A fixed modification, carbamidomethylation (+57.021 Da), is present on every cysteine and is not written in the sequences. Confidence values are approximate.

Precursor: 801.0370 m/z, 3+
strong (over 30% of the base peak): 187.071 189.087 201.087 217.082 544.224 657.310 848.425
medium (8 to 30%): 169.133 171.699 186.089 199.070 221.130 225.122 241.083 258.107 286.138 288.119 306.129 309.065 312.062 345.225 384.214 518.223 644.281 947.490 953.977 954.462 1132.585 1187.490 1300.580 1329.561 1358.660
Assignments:
* 201.087 = y2-H2O
* 286.138 = b3
* 288.119 = y3-H2O
* 306.129 = y3
* 544.224 = b5
* 657.310 = b6
* 1187.490 = b11
* 1300.580 = b12
ID: IGDEEISEEGQLFSEATFISEA, probability 90%
Calculated mass: 2400.0856 Da
Error: +1.5 ppm
Explained intensity: 32%
Bonds covered: 6 of 21
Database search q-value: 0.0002
Residues whose order the peaks leave open: I1-D3, S7-Q11, F13-I19, S20-A22

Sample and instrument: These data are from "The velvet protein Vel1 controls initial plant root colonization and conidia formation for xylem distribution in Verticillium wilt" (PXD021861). Sample from Verticillium dahliae JR2. Experimental condition: strain: JR2; material: mycelium; medium: potato dextrose medium; time: 72 h growth; extract: GFP-Trap affinity pull-down. Digestion protease: trypsin. MS used: Q Exactive HF. Note that fragments of known charge are reported as if singly charged.